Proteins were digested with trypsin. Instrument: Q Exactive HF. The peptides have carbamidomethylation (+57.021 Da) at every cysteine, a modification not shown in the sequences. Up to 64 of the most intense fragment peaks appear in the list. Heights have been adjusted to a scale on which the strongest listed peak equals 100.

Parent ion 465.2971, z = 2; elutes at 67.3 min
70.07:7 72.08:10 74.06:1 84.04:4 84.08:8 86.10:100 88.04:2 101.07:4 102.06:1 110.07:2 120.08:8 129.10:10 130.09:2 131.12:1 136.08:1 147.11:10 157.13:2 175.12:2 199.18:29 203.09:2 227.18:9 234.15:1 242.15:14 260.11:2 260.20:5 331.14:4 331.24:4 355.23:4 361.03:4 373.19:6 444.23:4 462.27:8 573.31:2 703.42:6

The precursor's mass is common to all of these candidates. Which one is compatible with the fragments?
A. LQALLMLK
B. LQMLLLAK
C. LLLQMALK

Candidate C, LLLQMALK. How many b and y ions match? 3 for A, 4 for B and 6 for C.

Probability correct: 98%
Explained peaks: 84.04 imm(Q-NH3), 84.08 imm(K-NH3), 86.10 imm(L/I), 101.07 imm(Q), 129.10 y1-H2O, 130.09 y1-NH3, 147.11 y1, 199.18 a2, 203.09 internal MA, 227.18 b2, 242.15 internal LQ, 260.11 internal QM, 260.20 y2, 331.14 internal QMA, 331.24 y3, 355.23 internal LLQ, 373.19 internal LQM, 444.23 internal LQMA, 462.27 y4, 573.31 y5-NH3, 703.42 y6